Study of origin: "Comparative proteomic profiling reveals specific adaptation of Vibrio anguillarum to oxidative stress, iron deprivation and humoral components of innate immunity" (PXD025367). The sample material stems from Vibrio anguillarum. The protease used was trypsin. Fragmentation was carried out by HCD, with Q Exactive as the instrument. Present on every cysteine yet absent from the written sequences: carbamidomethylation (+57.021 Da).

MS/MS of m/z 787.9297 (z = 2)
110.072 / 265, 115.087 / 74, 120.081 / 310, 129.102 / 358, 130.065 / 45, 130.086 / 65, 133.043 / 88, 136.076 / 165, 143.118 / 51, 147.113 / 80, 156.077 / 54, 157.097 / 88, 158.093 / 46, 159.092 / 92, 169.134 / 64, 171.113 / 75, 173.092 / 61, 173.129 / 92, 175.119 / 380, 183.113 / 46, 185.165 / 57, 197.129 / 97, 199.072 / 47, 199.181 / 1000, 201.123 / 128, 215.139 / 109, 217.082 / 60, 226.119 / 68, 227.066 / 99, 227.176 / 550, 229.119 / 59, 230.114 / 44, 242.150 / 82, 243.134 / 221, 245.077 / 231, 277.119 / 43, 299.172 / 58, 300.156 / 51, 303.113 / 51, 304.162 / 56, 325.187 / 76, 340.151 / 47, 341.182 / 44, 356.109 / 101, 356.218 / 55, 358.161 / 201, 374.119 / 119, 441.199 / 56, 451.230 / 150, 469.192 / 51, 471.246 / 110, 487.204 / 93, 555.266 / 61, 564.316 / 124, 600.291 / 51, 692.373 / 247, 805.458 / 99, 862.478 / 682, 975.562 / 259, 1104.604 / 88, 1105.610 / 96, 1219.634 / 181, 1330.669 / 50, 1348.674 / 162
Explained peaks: y1 at 175.119; y2 at 304.162; y3 at 451.230; y4 at 564.316; y5 at 692.373; y6 at 805.458; y7 at 862.478; y8 at 975.562; y9 at 1104.604; y10 at 1219.634; y11 at 1348.674; b2 at 227.176; b3 at 356.218; b4 at 471.246; b5 at 600.291; y1-NH3 at 158.093; y11-H2O at 1330.669; a2 at 199.181; LG-CO internal at 143.118; LG internal at 171.113; LE-CO internal at 215.139; ED-CO internal at 217.082; ED-H2O internal at 227.066; IQ internal at 242.150; LE internal at 243.134; ED internal at 245.077; FE internal at 277.119; GIQ internal at 299.172; ELG internal at 300.156; LED-H2O internal at 340.151; EDE-H2O internal at 356.109; LED internal at 358.161; EDE internal at 374.119; LEDE internal at 487.204; F immonium at 120.081; y9+i at 1105.610
Candidates:
1. LLEDELGIQIFER	0.99
Modifications: none
Elemental formula: C71H115N17O23
Calculated mass: 1573.8352 Da
Bonds covered: 11 of 12
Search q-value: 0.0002
Protein: HTH-type transcriptional regulator CysB (cysB, A0A191W312)
Residues: 39-51
Taxon: Vibrio anguillarum
Observed mass: 1573.845 Da